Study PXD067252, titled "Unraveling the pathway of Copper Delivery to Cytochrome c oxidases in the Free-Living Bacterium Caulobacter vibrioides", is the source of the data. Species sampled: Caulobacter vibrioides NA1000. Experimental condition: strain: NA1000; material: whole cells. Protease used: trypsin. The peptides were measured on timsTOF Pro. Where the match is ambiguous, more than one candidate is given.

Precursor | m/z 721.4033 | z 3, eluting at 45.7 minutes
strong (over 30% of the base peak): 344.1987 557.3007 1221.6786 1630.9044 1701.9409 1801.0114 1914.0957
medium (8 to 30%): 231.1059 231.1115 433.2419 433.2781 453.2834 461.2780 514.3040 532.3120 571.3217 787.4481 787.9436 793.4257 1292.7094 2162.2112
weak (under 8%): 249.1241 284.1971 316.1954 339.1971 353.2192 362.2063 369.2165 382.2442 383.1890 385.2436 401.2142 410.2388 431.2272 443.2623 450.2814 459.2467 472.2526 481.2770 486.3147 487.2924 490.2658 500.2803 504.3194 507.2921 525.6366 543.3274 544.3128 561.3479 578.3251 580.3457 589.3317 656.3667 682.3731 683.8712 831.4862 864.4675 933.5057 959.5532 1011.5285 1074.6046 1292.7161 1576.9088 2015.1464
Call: FTIVAGPLAAPLFAHVPGLDR
Posterior probability: 90%
PTMs: none
Molecular formula: C103H160N26O25
Calculated mass: 2161.2048 Da
Share of listed intensity explained: 81%
Backbone bonds with an ion: 14 of 20
Organism: Caulobacter vibrioides
Measured neutral mass: 2161.188 Da
Stretches of unproven order: P7-L8, P11-L12, P17-R21
Matched peaks:
b2-18	231.1115
b2	249.1241
IVA internal	284.1971
b3-18	344.1987
PLAA internal	353.2192
b3	362.2063
PGLD internal	383.1890
TIVA internal	385.2436
a4	433.2781
b4-18	443.2623
b4	461.2780
a5	504.3194
b5-18	514.3040
b5	532.3120
y5	557.3007
b6-18	571.3217
b6	589.3317
y6	656.3667
y13^2	682.3731
y15^2	787.4481
y15^2 M+1	787.9436
y7	793.4257
y8	864.4675
y9	1011.5285
y11	1221.6786
y12	1292.7094
y16	1630.9044
y17	1701.9409
y18	1801.0114
y19	1914.0957
y20	2015.1464
p	2162.2112